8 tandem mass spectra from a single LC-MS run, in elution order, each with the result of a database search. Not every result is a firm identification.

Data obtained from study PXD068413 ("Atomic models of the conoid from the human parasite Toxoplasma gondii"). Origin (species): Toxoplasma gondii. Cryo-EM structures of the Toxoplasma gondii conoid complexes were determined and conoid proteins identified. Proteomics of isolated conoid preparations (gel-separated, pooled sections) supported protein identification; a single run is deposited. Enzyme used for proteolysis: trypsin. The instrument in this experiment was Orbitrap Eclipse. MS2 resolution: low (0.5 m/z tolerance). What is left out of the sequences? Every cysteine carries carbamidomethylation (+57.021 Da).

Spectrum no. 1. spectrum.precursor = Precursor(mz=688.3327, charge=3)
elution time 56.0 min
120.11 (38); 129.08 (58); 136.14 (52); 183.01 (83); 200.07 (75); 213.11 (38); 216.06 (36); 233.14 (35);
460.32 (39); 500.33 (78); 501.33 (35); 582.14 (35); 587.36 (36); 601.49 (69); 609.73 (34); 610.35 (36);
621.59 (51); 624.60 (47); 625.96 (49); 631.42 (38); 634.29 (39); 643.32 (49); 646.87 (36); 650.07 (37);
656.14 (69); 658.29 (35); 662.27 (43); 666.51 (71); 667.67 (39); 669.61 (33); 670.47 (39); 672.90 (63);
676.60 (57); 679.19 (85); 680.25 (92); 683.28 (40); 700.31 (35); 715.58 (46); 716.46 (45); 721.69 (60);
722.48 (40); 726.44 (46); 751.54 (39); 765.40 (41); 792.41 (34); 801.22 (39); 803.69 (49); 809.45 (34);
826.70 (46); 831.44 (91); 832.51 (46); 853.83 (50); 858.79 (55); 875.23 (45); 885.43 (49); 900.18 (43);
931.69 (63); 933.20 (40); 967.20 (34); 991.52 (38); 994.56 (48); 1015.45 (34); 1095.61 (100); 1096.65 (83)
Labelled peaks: 601.49 = y6; 831.44 = y8 +DD; 994.56 = y9 +Y; 1095.61 = y10 +T; 765.40 = y14 2+; 801.22 = y15 2+ +A; 858.79 = y16 2+ +D; 200.07 = b2 +AQ; 809.45 = b15 2+; 120.11 = Imm-F; 136.14 = Imm-Y; 832.51 = y8 M+1; 1096.65 = y10 M+1
Putative peptide: AQFDASSM[+15.9949]ITYDDVGGLKK picked at isotope +1
Confidence in the match: confident
Alternative assignments: none found
Monoisotopic mass: 2060.9725 Da

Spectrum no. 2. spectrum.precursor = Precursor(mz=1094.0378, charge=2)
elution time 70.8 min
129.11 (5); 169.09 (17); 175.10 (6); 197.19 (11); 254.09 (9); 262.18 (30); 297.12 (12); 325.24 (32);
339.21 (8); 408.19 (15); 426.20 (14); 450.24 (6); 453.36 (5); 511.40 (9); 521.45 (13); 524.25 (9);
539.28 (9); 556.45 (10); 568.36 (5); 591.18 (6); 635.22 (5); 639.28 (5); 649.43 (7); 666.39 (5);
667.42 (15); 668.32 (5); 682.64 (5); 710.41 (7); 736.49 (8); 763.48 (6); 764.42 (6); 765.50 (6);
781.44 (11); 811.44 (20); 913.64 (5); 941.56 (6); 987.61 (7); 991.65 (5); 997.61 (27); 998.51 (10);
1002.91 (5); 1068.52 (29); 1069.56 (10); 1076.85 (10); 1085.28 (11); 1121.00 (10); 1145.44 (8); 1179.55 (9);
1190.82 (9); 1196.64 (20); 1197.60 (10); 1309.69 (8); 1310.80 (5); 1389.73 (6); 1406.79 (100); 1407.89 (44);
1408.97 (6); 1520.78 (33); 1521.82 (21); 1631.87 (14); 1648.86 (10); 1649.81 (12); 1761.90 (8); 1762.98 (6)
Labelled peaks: 175.10 = y1 +R; 262.18 = y2 +S; 524.25 = y4 +FD; 710.41 = y6 +GE; 811.44 = y7 +T; 997.61 = y9 +GE; 1068.52 = y10 +A; 1196.64 = y11 +Q; 1309.69 = y12 +L; 1406.79 = y13 +P; 1520.78 = y14 +N; 1648.86 = y15 +Q; 1761.90 = y16 +L; 197.19 = b2 +PV; 254.09 = b3 +G; 325.24 = b4 +A; 426.20 = b5 +T; 539.28 = b6 +L; 667.42 = b7 +Q; 781.44 = b8 +N; 991.65 = b10 +PL; 1190.82 = b12 +QA; 635.22 = y5-H2O; 1179.55 = y11-NH3; 1389.73 = y13-NH3; 1631.87 = y15-NH3; 408.19 = b5-H2O; 521.45 = b6-H2O; 649.43 = b7-H2O; 763.48 = b8-H2O; 169.09 = a2; 297.12 = a4; 511.40 = a6; 1085.28 = precursor-H2O 2+; 668.32 = b7 M+1; 998.51 = y9 M+1; 1069.56 = y10 M+1; 1197.60 = y11 M+1; 1310.80 = y12 M+1; 1407.89 = y13 M+1; 1521.82 = y14 M+1; 1649.81 = y15 M+1; 1762.98 = y16 M+1
Putative peptide: PVGATLQNPLQAGETGEFDSR
Confidence in the match: fairly confident
Alternative assignments: none found
Monoisotopic mass: 2186.0604 Da

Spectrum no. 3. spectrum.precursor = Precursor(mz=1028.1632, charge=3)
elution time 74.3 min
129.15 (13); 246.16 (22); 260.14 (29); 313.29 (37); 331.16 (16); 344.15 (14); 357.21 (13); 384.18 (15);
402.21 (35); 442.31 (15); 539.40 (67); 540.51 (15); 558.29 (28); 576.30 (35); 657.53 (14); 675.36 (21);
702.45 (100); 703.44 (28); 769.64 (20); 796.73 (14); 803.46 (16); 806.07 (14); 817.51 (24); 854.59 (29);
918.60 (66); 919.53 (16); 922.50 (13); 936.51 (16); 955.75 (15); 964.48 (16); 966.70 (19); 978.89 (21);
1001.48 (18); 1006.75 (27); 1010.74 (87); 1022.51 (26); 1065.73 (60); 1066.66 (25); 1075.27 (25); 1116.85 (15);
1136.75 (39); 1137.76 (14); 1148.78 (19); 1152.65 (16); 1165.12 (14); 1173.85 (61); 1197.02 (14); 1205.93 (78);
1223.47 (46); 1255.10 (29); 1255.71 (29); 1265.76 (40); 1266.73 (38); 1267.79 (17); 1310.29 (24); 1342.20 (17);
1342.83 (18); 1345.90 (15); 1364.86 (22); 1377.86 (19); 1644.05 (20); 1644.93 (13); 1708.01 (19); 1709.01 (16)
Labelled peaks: 246.16 = y2 +AR; 803.46 = y7; 402.21 = y7 2+; 966.70 = y8 +Y; 1152.65 = y10 +DA; 357.21 = b3 +VQE; 344.15 = y3-NH3; 1001.48 = b8-NH3
Putative peptide: VQEEKEM[+15.9949]KELLNSQLNDAYEELADAR picked at isotope +1
Confidence in the match: doubtful
Alternative assignments: none found

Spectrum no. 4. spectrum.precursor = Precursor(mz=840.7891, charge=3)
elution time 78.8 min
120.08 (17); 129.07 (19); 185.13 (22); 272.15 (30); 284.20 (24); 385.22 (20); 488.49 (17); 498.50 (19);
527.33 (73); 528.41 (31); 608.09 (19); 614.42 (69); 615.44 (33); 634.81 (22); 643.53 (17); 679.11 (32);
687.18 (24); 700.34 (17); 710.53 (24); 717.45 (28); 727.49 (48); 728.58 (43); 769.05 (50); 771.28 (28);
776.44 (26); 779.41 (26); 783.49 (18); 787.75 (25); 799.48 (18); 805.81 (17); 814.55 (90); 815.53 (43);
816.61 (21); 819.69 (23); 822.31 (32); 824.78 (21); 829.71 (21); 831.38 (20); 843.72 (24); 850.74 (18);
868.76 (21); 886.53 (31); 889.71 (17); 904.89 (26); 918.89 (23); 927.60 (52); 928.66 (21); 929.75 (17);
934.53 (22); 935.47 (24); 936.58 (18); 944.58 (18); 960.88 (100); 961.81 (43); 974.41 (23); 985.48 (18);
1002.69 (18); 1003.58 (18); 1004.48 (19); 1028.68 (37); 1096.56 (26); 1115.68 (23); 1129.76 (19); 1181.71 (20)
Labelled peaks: 272.15 = y2 +PR; 527.33 = y5 +PAS; 614.42 = y6 +S; 727.49 = y7 +L; 814.55 = y8 +S; 927.60 = y9 +L; 1028.68 = y10 +T; 1129.76 = y11 +T; 717.45 = b7; 1002.69 = b10 +TAL; 1115.68 = b11 +L; 643.53 = b13-H2O 2+; 687.18 = b14-H2O 2+; 944.58 = b19-H2O 2+; 528.41 = y5 M+1; 615.44 = y6 M+1; 815.53 = y8 M+1; 928.66 = y9 M+1
Putative peptide: ASPNPHLTALLSTSTTLSLSPASPR picked at isotope +1
Confidence in the match: confident
Alternative assignments: none found
Monoisotopic mass: 2518.3391 Da

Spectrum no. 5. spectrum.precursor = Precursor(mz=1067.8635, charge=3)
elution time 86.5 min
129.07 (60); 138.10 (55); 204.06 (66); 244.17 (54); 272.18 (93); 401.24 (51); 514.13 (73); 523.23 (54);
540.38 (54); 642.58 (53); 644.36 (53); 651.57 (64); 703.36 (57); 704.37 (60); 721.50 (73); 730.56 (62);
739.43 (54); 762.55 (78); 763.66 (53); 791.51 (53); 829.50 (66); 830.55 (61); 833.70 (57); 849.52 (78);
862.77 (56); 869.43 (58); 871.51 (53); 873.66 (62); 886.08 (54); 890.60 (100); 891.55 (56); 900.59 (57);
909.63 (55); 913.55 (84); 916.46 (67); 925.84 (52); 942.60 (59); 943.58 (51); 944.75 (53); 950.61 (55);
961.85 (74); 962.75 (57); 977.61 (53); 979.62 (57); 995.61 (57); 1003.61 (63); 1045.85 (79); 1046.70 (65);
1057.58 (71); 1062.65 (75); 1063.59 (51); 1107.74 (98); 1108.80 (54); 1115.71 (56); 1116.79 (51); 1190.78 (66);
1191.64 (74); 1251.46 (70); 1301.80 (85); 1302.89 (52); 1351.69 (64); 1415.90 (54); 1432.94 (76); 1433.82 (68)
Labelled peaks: 272.18 = y2 +PR; 762.55 = y6; 890.60 = y7 +Q; 961.85 = y8 +A; 1062.65 = y9 +T; 1190.78 = y10 +Q; 401.24 = b4; 869.43 = b8; 891.55 = y7 M+1; 962.75 = y8 M+1; 1063.59 = y9 M+1
Putative peptide: VMVALEPEALEAAGAQADSGVQTAQTQNFPR picked at isotope +2
Confidence in the match: fairly confident
Alternative assignments: none found
Monoisotopic mass: 3198.5615 Da

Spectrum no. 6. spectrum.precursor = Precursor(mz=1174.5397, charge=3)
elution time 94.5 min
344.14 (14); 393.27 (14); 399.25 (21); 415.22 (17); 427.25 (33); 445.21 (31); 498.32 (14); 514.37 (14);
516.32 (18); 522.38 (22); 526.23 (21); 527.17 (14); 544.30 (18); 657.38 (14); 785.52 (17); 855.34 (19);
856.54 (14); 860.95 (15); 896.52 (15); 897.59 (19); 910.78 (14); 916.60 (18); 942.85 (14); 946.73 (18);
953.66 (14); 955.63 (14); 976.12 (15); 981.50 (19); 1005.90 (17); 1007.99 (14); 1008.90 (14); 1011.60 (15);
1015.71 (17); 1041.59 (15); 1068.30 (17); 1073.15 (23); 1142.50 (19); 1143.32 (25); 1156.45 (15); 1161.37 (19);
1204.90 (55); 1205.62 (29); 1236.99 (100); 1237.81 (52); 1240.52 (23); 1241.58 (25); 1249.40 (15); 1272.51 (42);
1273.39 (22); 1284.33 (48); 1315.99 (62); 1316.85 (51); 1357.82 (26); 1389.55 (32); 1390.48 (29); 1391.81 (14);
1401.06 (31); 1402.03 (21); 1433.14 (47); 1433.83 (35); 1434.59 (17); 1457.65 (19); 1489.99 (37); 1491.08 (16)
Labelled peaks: 393.27 = y3 +M[+15.9949]VK; 522.38 = y4 +E; 855.34 = y7 +AFD; 981.50 = y16 2+; 1236.99 = y21 2+; 1272.51 = y22 2+ +A; 1315.99 = y23 2+ +S; 1389.55 = y24 2+ +F; 1433.14 = y25 2+ +S; 1489.99 = y26 2+ +L; 445.21 = b4; 544.30 = b5 +V; 657.38 = b6 +L; 526.23 = b5-H2O
Putative peptide: EAEDVLSFSAPTEAIN[+0.9840]EYEVAREDAFDEM[+15.9949]VK
Confidence in the match: fairly confident
Alternative assignments: none found
Monoisotopic mass: 3520.5716 Da

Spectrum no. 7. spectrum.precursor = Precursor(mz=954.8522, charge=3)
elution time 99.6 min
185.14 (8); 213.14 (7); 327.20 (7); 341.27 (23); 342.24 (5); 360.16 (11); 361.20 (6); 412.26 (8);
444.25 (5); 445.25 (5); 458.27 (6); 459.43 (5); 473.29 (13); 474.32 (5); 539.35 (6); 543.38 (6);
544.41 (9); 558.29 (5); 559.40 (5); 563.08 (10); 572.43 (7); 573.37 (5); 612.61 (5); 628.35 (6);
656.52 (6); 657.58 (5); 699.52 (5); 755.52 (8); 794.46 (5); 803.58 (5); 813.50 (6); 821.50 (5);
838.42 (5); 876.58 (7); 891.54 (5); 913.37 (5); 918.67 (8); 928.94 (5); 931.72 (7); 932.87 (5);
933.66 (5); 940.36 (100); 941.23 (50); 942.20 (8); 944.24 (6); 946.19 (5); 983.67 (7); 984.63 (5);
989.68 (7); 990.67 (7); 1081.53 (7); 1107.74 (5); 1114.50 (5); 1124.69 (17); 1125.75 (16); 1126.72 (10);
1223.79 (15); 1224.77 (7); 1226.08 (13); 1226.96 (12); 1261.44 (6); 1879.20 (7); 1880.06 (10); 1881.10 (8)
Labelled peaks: 755.52 = y6; 1124.69 = y10; 563.08 = y10 2+; 1223.79 = y11 +V; 612.61 = y11 2+; 891.54 = y17 2+; 1879.20 = y18 +P; 989.68 = y19 2+ +V; 1226.08 = y23 2+; 1261.44 = y24 2+ +A; 213.14 = b2 +LV; 341.27 = b3 +Q; 412.26 = b4 +A; 656.52 = b6 +PF; 983.67 = b9 +DLV; 1107.74 = y10-NH3; 185.14 = a2; 940.36 = y18 2+ or y8; 984.63 = b9 M+1; 1125.75 = y10 M+1; 1224.77 = y11 M+1; 1880.06 = y18 M+1
Putative peptide: LVQAPFDLVPPAFGSVVPSGQAAFYRK picked at isotope +1
Confidence in the match: fairly confident
Alternative assignments: none found
Monoisotopic mass: 2860.5276 Da

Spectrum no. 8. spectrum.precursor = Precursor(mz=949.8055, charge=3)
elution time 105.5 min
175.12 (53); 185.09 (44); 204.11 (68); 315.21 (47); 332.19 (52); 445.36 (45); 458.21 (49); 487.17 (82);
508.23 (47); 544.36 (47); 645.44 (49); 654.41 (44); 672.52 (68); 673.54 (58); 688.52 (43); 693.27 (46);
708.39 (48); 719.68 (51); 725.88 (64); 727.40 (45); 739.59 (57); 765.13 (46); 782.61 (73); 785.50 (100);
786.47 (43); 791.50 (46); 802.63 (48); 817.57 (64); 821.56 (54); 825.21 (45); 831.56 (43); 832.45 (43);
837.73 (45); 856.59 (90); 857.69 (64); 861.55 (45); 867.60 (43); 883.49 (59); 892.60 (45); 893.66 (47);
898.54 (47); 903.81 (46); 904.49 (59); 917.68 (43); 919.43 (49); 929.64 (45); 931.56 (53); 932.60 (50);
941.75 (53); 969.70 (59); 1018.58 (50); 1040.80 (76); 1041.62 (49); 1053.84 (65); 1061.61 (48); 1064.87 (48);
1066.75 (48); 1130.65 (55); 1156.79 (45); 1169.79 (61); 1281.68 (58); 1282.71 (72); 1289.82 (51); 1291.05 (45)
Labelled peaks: 204.11 = y2 +GK; 332.19 = y3 +Q; 445.36 = y4 +L; 544.36 = y5 +V; 672.52 = y6 +Q; 785.50 = y7 +L; 856.59 = y8 +A; 969.70 = y9 +L; 1040.80 = y10 +A; 1169.79 = y11 +E; 1282.71 = y12 +L; 892.60 = y16 2+; 175.12 = b2 +SS; 903.81 = b16 2+; 654.41 = y6-H2O; 786.47 = y7 M+1; 1041.62 = y10 M+1
Putative peptide: SSTDDTDNKVEEQDLEALALQVLQGK picked at isotope +1
Confidence in the match: confident
Alternative assignments: none found
Monoisotopic mass: 2845.3829 Da